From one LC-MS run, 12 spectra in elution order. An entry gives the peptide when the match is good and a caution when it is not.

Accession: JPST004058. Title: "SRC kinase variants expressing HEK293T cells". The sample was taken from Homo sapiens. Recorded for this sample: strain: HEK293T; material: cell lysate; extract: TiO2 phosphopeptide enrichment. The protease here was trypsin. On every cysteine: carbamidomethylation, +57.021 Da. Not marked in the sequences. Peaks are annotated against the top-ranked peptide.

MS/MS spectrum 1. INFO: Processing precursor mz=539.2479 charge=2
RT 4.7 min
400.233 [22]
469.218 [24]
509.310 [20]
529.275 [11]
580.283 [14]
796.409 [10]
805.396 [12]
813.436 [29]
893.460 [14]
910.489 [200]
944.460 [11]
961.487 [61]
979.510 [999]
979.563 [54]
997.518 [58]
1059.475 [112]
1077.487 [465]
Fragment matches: precursor (1077.487) | y7 (910.489) | y6 (813.436) | y3 (400.233) | y7-NH3 (893.460) | b5-H3PO4 (580.283) | b7-H3PO4 (805.396) | y4 (529.275) | y6-NH3 (796.409)
Peptide call: S(+79.97)PQREPQR (0.90)
PTMs: phosphorylation on S1
Precursor mass error: +4.5 ppm
Matched intensity: 37%
Bond coverage: 4 of 7
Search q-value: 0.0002
From protein: Serine/threonine-protein kinase PAK 4 (PAK4, O96013)
Residues: 291-298
Residues the ladder does not order: Q3-R4, P6-R8

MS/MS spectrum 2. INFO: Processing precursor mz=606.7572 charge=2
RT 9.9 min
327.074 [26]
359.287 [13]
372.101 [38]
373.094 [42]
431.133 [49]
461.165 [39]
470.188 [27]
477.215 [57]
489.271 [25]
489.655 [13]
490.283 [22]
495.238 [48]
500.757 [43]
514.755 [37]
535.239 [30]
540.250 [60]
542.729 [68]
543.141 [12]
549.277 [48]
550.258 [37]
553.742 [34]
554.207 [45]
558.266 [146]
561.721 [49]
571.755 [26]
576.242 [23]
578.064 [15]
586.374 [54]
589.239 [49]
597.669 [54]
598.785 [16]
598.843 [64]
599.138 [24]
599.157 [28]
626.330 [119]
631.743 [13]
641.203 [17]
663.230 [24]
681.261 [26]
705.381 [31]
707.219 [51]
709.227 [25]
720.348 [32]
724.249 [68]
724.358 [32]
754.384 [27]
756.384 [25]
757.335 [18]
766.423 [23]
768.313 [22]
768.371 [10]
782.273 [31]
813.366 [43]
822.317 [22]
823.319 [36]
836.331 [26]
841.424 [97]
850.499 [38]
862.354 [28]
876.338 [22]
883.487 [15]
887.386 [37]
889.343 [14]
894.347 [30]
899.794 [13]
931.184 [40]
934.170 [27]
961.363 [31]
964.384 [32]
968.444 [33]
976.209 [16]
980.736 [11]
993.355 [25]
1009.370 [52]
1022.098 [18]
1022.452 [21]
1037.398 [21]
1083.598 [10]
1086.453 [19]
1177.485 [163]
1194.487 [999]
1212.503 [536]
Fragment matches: precursor (1212.503) | y6 (626.330) | y8 (841.424) | b5 (724.249) | y9++ (542.729) | b8 (1009.370) | b5-NH3 (707.219) | a3 (431.133) | b2 (372.101) | b7 (894.347) | y7 (754.384) | y5 (489.271) | b7-H2O (876.338)
Peptide call: QY(+79.97)SQHGLDGK (0.90)
PTMs: phosphorylation on Y2
Precursor mass error: +2.2 ppm
Matched intensity: 27%
Bond coverage: 7 of 9
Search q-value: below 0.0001
From protein: Exocyst complex component 7 (EXOC7, Q9UPT5)
Residues: 281-290
Residues the ladder does not order: G6-L7, G9-K10

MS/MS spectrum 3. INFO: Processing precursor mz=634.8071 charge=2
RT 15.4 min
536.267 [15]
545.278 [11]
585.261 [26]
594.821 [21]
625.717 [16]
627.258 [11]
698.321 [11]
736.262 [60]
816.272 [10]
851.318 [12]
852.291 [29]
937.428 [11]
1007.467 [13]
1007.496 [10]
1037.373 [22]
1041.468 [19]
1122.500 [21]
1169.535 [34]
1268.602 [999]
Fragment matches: precursor (1268.602) | b10 (1122.500) | y9 (1041.468) | b9 (1007.467)
Peptide call: ARPPY(+79.97)TVAADK (0.85); ARPPYT(+79.97)VAADK (0.05)
The fragments leave the site open.
PTMs: phosphorylation on Y5
Precursor mass error: +2.7 ppm
Matched intensity: 78%
Bond coverage: 3 of 10
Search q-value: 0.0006
From protein: tRNA endonuclease ANKZF1 (ANKZF1, Q9H8Y5)
Residues: 568-578
Residues the ladder does not order: A1-R2, P3-A9

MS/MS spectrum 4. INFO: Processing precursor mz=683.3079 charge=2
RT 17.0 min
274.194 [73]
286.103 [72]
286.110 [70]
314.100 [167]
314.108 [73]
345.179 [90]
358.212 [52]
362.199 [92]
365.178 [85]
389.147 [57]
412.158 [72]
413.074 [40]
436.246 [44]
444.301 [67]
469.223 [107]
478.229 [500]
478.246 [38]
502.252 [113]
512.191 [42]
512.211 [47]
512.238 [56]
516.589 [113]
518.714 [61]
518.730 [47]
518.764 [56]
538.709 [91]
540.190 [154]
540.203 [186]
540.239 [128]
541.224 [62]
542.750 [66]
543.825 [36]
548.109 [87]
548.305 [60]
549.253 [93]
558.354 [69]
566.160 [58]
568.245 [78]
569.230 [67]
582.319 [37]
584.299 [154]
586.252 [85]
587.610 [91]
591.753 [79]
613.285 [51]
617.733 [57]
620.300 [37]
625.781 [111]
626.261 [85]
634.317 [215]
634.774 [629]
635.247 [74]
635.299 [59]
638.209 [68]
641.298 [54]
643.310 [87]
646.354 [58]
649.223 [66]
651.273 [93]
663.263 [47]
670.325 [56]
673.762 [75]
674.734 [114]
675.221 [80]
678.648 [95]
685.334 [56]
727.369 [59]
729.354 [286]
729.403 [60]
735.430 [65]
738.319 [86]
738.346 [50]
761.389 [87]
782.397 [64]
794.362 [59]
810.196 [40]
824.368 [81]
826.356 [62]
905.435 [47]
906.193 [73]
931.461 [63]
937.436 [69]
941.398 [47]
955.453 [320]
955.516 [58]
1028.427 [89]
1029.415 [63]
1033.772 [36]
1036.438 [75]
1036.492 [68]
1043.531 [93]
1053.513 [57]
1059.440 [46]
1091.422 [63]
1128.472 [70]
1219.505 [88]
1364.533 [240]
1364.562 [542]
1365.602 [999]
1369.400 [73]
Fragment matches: precursor (1365.602) | precursor-H3PO4++ (634.317) | b5 (540.239) | b6-NH3 (651.273) | y10-H3PO4 (1043.531) | y9 (1028.427) | b11 (1219.505) | y7 (826.356) | y8 (941.398)
Peptide call: SHISDQS(+79.97)PLSSK (0.65); SHISDQSPLSS(+79.97)K (0.15); SHISDQSPLS(+79.97)SK (0.05)
The fragments leave the site open.
From protein: Lamina-associated polypeptide 2, isoform alpha (TMPO, P42166)
Residues: 345-356

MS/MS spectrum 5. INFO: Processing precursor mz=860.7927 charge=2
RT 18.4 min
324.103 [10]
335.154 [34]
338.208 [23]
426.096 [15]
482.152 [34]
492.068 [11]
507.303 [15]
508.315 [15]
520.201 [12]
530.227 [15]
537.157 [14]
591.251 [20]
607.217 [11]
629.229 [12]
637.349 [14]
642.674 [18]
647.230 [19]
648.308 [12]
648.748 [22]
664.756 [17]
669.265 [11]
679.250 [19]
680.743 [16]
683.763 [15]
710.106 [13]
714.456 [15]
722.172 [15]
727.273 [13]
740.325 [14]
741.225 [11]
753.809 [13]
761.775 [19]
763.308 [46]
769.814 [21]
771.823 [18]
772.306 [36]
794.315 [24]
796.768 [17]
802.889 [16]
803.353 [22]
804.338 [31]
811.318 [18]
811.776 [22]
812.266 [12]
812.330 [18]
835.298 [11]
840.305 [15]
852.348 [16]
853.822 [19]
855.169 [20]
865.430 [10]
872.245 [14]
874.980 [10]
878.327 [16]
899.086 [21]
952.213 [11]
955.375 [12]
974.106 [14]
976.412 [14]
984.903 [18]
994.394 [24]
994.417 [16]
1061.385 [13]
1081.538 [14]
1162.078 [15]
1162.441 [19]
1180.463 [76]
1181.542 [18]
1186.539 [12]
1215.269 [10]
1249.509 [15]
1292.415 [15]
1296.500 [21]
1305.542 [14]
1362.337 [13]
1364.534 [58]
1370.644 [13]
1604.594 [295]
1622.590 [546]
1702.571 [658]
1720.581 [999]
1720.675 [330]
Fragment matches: precursor (1720.581) | y9 (1180.463) | y11-H3PO4 (1364.534) | y7 (994.394) | y9-H2O (1162.441) | b3 (426.096) | y4 (507.303) | b7-H3PO4 (872.245) | b7-H2O (952.213)
Peptide call: EES(+79.97)DGEY(+79.97)DEFGRK (0.90)
PTMs: phosphorylation on S3 and phosphorylation on Y7
Precursor mass error: +0.3 ppm
Matched intensity: 29%
Bond coverage: 4 of 12
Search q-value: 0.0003
From protein: Zinc finger Ran-binding domain-containing protein 2 (ZRANB2, O95218)
Residues: 118-130
Residues the ladder does not order: E1-S3, G5-E6, Y7-E9, F10-K13

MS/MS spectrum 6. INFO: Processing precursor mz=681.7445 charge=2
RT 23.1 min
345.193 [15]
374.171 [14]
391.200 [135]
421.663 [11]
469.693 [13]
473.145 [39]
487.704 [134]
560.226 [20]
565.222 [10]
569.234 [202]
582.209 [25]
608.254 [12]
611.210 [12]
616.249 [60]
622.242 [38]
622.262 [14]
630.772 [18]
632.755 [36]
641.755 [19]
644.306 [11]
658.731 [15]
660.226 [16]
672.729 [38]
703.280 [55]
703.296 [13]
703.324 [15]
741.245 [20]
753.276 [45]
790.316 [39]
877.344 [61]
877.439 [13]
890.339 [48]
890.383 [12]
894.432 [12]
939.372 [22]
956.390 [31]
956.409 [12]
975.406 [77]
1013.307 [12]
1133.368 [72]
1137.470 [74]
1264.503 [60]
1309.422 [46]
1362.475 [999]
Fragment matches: precursor (1362.475) | y7 (1133.368) | y6 (890.339) | y5 (753.276) | b3 (473.145) | y4 (622.242) | precursor-H2O++ (672.729) | precursor-H3PO4++ (632.755) | b5 (741.245) | y3 (565.222)
Peptide call: TQY(+79.97)HMGY(+79.97)FR (0.90)
PTMs: phosphorylation on Y3 and phosphorylation on Y7
Precursor mass error: +5.8 ppm
Matched intensity: 51%
Bond coverage: 5 of 8
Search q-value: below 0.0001
From protein: Histone PARylation factor 1 (HPF1, Q9NWY4)
Residues: 125-133
Residues the ladder does not order: T1-Q2, Y7-R9

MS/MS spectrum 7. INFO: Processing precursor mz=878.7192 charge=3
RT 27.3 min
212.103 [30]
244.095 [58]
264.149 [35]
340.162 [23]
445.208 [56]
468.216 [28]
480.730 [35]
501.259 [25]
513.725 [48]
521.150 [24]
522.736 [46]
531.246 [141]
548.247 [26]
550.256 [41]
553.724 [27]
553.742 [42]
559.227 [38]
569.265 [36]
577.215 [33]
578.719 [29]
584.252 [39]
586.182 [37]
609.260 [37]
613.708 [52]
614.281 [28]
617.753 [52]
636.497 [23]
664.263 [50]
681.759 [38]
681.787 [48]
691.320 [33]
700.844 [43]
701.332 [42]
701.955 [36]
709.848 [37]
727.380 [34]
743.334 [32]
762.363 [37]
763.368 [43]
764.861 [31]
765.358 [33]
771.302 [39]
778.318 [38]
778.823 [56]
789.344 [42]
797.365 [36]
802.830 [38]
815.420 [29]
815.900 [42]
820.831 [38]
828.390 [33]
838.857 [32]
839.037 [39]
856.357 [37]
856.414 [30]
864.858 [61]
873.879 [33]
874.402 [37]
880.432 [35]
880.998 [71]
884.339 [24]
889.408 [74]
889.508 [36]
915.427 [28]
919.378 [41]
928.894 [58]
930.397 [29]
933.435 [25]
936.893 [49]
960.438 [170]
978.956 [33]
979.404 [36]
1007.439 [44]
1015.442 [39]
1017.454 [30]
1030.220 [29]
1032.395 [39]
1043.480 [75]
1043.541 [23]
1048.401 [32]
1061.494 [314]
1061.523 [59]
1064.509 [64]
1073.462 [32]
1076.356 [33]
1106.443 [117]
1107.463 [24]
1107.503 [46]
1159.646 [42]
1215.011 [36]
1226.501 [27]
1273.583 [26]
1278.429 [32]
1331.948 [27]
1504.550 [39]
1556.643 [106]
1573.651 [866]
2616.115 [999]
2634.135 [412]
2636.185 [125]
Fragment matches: y13 (1573.651) | precursor (2634.135) | b10 (1061.494) | b9 (960.438) | y9 (1106.443) | y13-NH3 (1556.643) | b10-H2O (1043.480) | b8 (889.408) | y15-NH3++ (864.858) | y16-NH3++ (928.894) | y13-NH3++ (778.823) | y10++ (617.753) | y11++ (681.787) | y13-H2O++ (778.318) | y7 (762.363) | int(PNQQT) (569.265) | y6 (691.320) | b7-H2O (743.334) | y9++ (553.724) | int(PNQ) (340.162)
Peptide call: LPNSDFSQATPNQQTY(+79.97)ANSEVDK (0.90)
PTMs: phosphorylation on Y16
Precursor mass error: +2.8 ppm
Matched intensity: 39%
Bond coverage: 8 of 22
From protein: Histone-lysine N-methyltransferase 2C (KMT2C, Q8NEZ4)
Residues: 3684-3706
Residues the ladder does not order: L1-Q8, P11-N12, T15-Y16, N18-K23

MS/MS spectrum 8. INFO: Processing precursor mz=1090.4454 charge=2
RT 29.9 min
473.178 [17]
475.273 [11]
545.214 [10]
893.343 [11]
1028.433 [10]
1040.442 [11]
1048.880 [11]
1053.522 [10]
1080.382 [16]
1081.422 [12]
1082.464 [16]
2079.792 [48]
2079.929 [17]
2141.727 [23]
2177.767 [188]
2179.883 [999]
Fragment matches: precursor (2179.883) | precursor-H2O++ (1081.422) | b9-NH3 (1040.442) | y6 (893.343)
Peptide call: GIRDDIEEEDDQEAY(+79.97)FR (0.60)

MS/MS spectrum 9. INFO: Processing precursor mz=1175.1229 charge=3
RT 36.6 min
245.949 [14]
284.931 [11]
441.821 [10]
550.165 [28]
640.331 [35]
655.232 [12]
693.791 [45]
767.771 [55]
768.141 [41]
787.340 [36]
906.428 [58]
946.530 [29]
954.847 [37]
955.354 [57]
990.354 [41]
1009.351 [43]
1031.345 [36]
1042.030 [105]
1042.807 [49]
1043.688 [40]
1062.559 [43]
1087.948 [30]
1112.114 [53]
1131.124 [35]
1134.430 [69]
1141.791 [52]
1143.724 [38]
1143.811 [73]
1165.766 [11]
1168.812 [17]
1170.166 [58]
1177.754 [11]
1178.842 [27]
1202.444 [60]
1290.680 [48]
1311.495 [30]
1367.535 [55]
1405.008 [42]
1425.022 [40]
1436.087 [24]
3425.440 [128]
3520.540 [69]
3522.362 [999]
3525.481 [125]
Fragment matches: y19++ isotope (955.354) | b12++ (693.791) | y19++ (954.847) | b9 (1031.345) | b5-NH3 (550.165)
Peptide call: RGS(+79.97)DASDFDLLETQSACSDTSESSAAGGQGNS(+79.97)R (0.10); RGSDAS(+79.97)DFDLLETQSACSDTSESSAAGGQGNS(+79.97)R (0.10); RGS(+79.97)DASDFDLLETQSACSDTSESS(+79.97)AAGGQGNSR (0.05); RGS(+79.97)DASDFDLLETQSACSDTSES(+79.97)SAAGGQGNSR (0.05)
The fragments leave the site open.

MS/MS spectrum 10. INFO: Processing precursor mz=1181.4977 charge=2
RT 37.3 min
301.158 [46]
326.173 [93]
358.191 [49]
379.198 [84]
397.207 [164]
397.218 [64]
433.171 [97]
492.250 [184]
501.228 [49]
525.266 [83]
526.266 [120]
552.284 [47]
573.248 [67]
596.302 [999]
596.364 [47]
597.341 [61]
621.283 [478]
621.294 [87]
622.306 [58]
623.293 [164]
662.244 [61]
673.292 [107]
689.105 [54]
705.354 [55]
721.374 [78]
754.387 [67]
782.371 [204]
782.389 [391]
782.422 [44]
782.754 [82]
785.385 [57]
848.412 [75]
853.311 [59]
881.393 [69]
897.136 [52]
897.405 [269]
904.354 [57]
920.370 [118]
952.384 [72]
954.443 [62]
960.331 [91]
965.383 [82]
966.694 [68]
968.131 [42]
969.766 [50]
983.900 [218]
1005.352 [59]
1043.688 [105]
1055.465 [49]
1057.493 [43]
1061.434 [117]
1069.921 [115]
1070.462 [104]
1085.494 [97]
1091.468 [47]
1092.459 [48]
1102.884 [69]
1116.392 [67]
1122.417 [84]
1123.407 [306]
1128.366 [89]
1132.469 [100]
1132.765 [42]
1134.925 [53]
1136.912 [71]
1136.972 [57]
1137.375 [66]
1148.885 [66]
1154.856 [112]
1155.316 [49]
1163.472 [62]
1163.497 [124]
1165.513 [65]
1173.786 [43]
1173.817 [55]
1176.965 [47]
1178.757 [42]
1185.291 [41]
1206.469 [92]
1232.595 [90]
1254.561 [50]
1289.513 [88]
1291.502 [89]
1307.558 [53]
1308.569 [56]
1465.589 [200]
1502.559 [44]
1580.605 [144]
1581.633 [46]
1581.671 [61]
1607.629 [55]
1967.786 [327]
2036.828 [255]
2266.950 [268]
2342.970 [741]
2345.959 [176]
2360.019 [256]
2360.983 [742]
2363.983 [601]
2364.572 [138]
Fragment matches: b6 (596.302) | y5 (621.283) | b7 (782.389) | b8 (897.405) | y17 (2036.828) | y12 (1465.589) | y4 (492.250) | b4 (397.207) | y13 (1580.605) | b3 (326.173) | y9 (1206.469) | y10-H2O (1289.513) | b4-H2O (379.198) | b5 (525.266) | y7 (848.412) | a7 (754.387) | b9 (954.443) | b10 (1055.465)
Peptide call: (-17.03)-QITAQAWDGTTDY(+79.97)QVEETSR (0.99)
PTMs: cyclisation to pyroglutamate on the N-terminus and phosphorylation on Y13
Precursor mass error: +0.4 ppm
Matched intensity: 30%
Bond coverage: 12 of 19
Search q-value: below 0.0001
From protein: 17S U2 SnRNP complex component HTATSF1 (HTATSF1, O43719)
Residues: 341-360
Residues the ladder does not order: Q1-T3, D12-Y13, Q14-V15, E17-R20

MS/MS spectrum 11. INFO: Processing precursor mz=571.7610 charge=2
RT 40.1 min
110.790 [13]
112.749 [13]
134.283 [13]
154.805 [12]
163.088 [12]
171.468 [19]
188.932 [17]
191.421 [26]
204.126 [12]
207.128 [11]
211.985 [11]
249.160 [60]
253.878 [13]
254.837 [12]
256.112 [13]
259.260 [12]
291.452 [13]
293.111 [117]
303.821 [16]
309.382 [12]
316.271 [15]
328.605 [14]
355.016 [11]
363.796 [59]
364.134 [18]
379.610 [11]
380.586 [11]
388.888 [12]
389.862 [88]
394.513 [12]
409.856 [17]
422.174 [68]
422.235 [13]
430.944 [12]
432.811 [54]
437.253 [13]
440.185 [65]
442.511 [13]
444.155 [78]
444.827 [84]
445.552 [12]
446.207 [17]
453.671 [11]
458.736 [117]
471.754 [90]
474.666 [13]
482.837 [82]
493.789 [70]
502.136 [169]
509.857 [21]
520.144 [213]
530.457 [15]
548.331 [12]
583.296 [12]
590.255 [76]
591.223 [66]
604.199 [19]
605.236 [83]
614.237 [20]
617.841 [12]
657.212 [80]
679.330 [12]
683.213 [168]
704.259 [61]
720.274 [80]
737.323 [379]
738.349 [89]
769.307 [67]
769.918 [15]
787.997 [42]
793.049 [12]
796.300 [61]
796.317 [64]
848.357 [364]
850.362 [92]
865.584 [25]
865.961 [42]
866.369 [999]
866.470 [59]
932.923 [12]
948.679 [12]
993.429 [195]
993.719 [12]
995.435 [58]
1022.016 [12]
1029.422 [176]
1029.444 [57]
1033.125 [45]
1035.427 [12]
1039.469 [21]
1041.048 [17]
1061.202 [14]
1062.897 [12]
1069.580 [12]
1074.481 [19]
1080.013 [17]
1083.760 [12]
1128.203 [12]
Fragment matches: y6 (866.369) | y5 (737.323) | y6-H2O (848.357) | int(EFY(+79.97)) (520.144) | y7 (1029.422) | int(EFY(+79.97)-H2O) (502.136) | int(YEFY(+79.97)) (683.213) | y4 (590.255) | int(FY(+79.97)LS) (591.223) | b5 (796.300) | a2 (249.160)
Peptide call: LYEFY(+79.97)LSK (0.95)
PTMs: phosphorylation on Y5
Precursor mass error: -2.0 ppm
Matched intensity: 48%
Bond coverage: 5 of 7
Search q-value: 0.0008
From protein: Zinc finger MYM-type protein 4 (ZMYM4, Q5VZL5)
Residues: 1472-1479
Residues the ladder does not order: L6-K8

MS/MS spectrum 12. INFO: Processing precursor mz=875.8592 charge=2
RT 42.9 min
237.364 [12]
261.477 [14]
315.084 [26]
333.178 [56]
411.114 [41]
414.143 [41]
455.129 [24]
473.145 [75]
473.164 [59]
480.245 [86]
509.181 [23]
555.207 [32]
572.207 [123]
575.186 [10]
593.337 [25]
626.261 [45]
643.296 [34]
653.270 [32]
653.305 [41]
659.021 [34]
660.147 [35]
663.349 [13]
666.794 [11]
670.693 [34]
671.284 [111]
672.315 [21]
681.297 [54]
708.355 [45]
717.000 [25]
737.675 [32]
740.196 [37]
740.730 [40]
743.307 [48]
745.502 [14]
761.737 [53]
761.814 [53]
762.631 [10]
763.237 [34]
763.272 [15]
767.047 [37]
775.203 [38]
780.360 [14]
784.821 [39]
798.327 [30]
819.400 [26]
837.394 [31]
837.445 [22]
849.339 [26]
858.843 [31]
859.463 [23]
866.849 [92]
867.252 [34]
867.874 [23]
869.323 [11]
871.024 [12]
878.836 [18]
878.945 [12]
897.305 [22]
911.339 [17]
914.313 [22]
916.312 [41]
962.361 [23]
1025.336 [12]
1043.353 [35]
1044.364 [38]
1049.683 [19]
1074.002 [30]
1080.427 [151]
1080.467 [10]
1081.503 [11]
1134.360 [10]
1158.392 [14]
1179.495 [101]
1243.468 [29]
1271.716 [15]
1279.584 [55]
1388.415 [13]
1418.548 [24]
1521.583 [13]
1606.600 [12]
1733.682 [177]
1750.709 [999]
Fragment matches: precursor (1750.709) | y8 (1080.427) | b5 (572.207) | b6 (671.284) | y9 (1179.495) | precursor-H2O++ (866.849) | y4 (480.245) | b4 (473.145) | y3 (333.178) | y6 (708.355) | int(AY(+79.97)V) (414.143) | b8 isotope (1044.364) | b8 (1043.353) | b6-H2O (653.270) | y7 (837.394) | y7-H2O (819.400) | y5 (593.337) | b4-H2O (455.129) | b11 (1418.548) | b7 (914.313) | b9 (1158.392) | y11 (1521.583) | b8-H2O (1025.336)
Peptide call: GTAY(+79.97)VVY(+79.97)EDIFDAK (0.99)
PTMs: phosphorylation on Y4 and phosphorylation on Y7
Precursor mass error: +5.6 ppm
Matched intensity: 55%
Bond coverage: 9 of 13
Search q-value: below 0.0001
From protein: Splicing factor 3B subunit 6 (SF3B6, Q9Y3B4)
Residues: 58-71
Residues the ladder does not order: G1-A3, D12-K14